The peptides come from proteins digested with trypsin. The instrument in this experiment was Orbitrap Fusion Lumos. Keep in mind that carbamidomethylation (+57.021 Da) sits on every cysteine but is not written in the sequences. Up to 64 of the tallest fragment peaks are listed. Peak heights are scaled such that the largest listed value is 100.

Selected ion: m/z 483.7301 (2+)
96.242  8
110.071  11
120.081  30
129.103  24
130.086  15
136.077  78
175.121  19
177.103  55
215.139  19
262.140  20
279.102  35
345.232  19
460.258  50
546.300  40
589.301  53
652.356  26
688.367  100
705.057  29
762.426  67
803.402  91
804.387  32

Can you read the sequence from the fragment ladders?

The 2+ precursor ion, m/z 483.7301, has neutral mass 965.446 Da.

With water plus a proton (19.018) as the starting point, the y ladder from the C-terminus reads:
y1 175.121: +156.103 = R
y3 345.232: +170.111 = a gap that could be A + V, or G + L/I
y4 460.258: +115.026 = D
y5 589.301: +129.043 = E
y6 688.367: +99.066 = V
y7 803.402: +115.035 = D
From the last y ion to the whole peptide (MH+): 163.05 = Y

Partial sequence: YDVED(170.111 Da)R.

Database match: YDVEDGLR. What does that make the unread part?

GL weighs 170.106, for the gap of 170.111.
Total: 965.445 Da calculated, 965.446 Da from the precursor.

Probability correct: 0.99
Interpreted peaks:
136.077,imm. Y
175.121,y1+
279.102,b2+
345.232,y3+
460.258,y4+
589.301,y5+
688.367,y6+
803.402,y7+